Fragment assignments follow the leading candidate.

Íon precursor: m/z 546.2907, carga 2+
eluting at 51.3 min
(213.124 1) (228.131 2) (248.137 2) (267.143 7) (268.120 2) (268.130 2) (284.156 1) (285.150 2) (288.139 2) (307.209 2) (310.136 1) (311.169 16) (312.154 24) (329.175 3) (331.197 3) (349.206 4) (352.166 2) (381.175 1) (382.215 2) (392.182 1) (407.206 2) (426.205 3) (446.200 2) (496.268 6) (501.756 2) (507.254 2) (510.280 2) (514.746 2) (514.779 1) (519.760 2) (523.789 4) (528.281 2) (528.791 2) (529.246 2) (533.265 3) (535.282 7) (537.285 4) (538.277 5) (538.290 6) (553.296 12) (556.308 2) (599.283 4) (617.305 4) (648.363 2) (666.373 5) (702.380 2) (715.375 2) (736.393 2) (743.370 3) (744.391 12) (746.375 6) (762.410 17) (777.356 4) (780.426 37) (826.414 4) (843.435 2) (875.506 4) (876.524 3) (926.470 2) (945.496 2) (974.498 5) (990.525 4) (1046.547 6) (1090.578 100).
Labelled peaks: 349.206 (y3), 496.268 (y4), 553.296 (y5), 666.373 (y6), 780.426 (y7), 990.525 (y9), 312.154 (b3), 426.205 (b4), 743.370 (b7), 331.197 (y3-H2O), 535.282 (y5-H2O), 648.363 (y6-H2O), 762.410 (y7-H2O), 875.506 (y8-H2O), 826.414 (b8-H2O), 284.156 (a3), 715.375 (a7), 537.285 (prec-H2O(2+))
Top candidate: TN(-nh3)INLGFTTK
Certainty: 70%
Not ruled out: n/a
Precursor neutral mass: 1090.567 Da

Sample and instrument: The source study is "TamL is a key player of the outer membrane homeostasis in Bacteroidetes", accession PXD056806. Organism: Flavobacterium johnsoniae. Experimental condition: medium: CYE medium. Cleaved with trypsin. Measured on timsTOF Pro.